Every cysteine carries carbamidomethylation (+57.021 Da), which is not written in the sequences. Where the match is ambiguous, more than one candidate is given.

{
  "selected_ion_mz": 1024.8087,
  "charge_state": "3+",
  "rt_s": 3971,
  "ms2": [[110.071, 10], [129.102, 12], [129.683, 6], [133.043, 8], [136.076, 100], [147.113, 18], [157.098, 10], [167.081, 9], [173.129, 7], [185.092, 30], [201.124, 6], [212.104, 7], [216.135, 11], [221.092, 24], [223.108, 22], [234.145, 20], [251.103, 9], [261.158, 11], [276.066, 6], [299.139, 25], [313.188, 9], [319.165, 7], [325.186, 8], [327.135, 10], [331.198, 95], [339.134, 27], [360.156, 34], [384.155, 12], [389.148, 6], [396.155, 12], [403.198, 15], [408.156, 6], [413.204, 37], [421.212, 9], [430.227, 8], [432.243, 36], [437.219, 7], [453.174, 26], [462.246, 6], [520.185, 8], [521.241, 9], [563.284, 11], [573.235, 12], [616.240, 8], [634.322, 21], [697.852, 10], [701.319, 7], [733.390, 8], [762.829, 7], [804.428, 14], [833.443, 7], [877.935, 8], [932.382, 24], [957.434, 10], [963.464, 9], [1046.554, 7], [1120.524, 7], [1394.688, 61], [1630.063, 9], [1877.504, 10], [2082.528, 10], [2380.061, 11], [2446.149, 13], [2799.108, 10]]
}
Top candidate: YGLSYYPSLDCPFDPNLHEAVAMTPSK 90%
Mods: only the fixed ones
Formula: C139H202N32O43S2
Precursor mass error: -0.1 ppm
Explained peaks:
136.076,imm Y
331.198,y3
1394.688,y13
413.204,PSLD internal
432.243,y4
360.156,PFD internal
185.092,PS internal
299.139,YY-CO internal
221.092,b2
223.108,SY-CO internal
634.322,y6
234.145,y2
147.113,y1
403.198,b4-H2O
804.428,y8
573.235,PSLDC internal
129.102,y1-H2O
216.135,y2-H2O
563.284,y5
957.434,y17++
157.098,y3-H2O++
327.135,YY internal
697.852,y13++
110.071,imm H
167.081,PS-H2O internal
251.103,SY internal
421.212,b4
313.188,y3-H2O
733.390,y7
325.186,PNL internal
520.185,DCPF internal
133.043,imm C(cam)
173.129,LS-CO internal
212.104,PN internal
462.246,PNLH internal
201.124,LS internal
276.066,DC internal
389.148,LDC internal

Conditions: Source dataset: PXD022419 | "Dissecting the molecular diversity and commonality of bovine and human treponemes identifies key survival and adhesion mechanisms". Enzymatic digestion was performed using trypsin. Acquisition was done on Q Exactive.